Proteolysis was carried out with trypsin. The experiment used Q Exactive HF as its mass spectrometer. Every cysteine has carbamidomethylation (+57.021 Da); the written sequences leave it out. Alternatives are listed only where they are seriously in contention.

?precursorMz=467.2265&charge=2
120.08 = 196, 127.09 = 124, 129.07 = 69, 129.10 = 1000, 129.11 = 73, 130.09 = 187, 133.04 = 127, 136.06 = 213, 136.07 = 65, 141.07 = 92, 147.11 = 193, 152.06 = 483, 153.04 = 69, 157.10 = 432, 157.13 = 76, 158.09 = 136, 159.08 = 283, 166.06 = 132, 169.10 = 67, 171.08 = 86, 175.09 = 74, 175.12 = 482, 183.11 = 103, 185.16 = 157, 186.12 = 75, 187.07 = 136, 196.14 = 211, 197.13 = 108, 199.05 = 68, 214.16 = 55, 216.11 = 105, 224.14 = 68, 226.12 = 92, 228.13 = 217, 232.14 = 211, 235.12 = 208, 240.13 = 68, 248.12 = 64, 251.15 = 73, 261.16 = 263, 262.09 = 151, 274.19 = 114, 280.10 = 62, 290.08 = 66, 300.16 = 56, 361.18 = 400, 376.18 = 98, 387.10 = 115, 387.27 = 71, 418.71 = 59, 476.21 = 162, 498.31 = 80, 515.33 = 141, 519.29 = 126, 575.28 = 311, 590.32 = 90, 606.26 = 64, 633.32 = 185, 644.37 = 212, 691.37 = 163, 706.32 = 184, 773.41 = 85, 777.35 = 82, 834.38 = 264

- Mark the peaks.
  175.12: y1 +R, 232.14: y2 +G, 361.18: y3 +E, 476.21: y4 +D, 575.28: y5 +V, 706.32: y6 +M, 777.35: y7 +A, 834.38: y8 +G, 157.10: b2 +VG, 228.13: b3 +A, 158.09: y1-NH3, 129.10: a2, 129.11: R immonium

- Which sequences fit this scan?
  1. VGAMVDEGR (confidence 99%)

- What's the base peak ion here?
  Identity of m/z 129.10: a2 - the first 2 residues (VG), charge 1+, minus CO.

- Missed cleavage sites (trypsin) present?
  Missed sites: 0.

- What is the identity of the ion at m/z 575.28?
  Peak m/z 575.28 -> y5: the last 5 residues (VDEGR), charge 1+.

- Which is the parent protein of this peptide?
  3-phosphoshikimate 1-carboxyvinyltransferase (aroA, B4ET25, Proteus mirabilis), residues 355 to 363.